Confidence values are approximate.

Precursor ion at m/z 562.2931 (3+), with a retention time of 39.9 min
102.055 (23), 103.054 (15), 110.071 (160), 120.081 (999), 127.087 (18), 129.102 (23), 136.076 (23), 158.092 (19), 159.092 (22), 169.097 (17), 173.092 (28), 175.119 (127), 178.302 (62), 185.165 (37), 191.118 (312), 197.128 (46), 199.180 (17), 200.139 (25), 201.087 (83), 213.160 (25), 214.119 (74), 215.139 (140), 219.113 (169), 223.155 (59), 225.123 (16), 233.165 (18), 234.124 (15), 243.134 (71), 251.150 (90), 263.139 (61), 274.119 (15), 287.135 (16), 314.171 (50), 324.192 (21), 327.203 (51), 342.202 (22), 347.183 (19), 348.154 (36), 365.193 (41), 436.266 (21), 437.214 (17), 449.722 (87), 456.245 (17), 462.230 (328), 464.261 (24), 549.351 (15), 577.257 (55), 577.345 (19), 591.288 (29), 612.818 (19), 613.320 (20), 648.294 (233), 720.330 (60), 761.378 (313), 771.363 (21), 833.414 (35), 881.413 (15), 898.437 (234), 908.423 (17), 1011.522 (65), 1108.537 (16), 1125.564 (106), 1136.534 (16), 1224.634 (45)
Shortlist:
1) FAEIVNLHLADGTER (0.99)
Calculated mass: 1683.8580 Da
Error: -0.3 ppm
Explained intensity: 87%
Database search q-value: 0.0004
Protein: Vacuolar proton pump subunit B (O3P69_012362, A0A168SAB3)
Species: Scylla paramamosain
Precursor neutral mass: 1683.857 Da
Residues the ladder does not order: F1-A2, G12-E14
Assigned peaks:
Imm-F	120.081
y4	462.230
y7	761.378
a2	191.118
y8	898.437
y6	648.294
b2	219.113
Imm-H	110.071
int. EI-28	215.139
y1	175.119
y10	1125.564
int. LH	251.150
y8^2+	449.722
int. AE	201.087
int. VN	214.119
int. EI	243.134
y9	1011.522
int. LH-28	223.155
y5	577.257
int. IVN	327.203
int. AEI	314.171
y11	1224.634
int. NLH	365.193
int. IV-28	185.165
b3	348.154
int. AE-28	173.092
int. IV	213.160
int. VNLH	464.261
Imm-E	102.055
int. EIV	342.202
int. EIV-18	324.192
y11^2+ iso1	613.320
y1-17	158.092
y11^2+	612.818
int. HLAD	437.214
int. EIVN	456.245
y10-17	1108.537
int. EI-18	225.123
y2-17	287.135
y8-17	881.413

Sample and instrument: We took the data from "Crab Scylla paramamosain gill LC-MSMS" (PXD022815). Origin (species): Scylla paramamosain. Enzyme: trypsin. The instrument in this experiment was Orbitrap Fusion Lumos; ions were fragmented by HCD.